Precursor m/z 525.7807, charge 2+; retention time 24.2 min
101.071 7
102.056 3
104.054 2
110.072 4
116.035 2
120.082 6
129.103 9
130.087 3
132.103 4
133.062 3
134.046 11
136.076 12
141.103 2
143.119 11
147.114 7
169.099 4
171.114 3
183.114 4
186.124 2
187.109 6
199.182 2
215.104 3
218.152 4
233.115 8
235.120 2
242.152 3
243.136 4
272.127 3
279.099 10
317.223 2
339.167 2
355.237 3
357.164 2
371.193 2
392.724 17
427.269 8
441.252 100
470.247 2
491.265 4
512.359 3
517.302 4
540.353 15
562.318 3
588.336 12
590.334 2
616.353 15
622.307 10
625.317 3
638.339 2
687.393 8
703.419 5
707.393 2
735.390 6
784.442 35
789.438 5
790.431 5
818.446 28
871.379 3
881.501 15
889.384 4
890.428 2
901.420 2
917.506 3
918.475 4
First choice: GKGALIYDVD
Estimated confidence: near certain, 99%
Alternative assignments: -
Modifications: none; Chemical formula: C47H75N11O16; Cleavages seen: 6 of 9; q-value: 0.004; Protein match: Glutamate-1-semialdehyde 2,1-aminomutase (hemL, A0A1M6L7K0); Location: 41-50; Precursor neutral mass: 1049.547 Da; Order not fixed by the main ion series: G1-K2, G3-L5
Peak assignments: 134.05 -> y1+ | 233.12 -> y2+ | 186.12 -> b2+ | 427.27 -> b5+ | 540.35 -> b6+ | 703.42 -> b7+ | 818.45 -> b8+ | 917.51 -> b9+ | 116.04 -> y1-H2O+ | 215.10 -> y2-H2O+ | 169.10 -> b2-NH3+ | 512.36 -> a6+ | 242.15 -> internal GAL | 355.24 -> internal GALI | 136.08 -> imm Y

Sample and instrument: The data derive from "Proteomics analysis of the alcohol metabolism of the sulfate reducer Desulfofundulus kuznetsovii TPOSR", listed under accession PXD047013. The biological source of the sample is Desulfofundulus sp. TPOSR. Sample details: strain: TPOSR (DSM 110707); genome: GCF_011393055.1; material: cells; treatment: methanol (20 mM) as electron donor; time: mid-exponential phase. Proteins were cut into peptides with trypsin. The mass spectrometer used was Orbitrap Exploris 480, with HCD as the fragmentation method.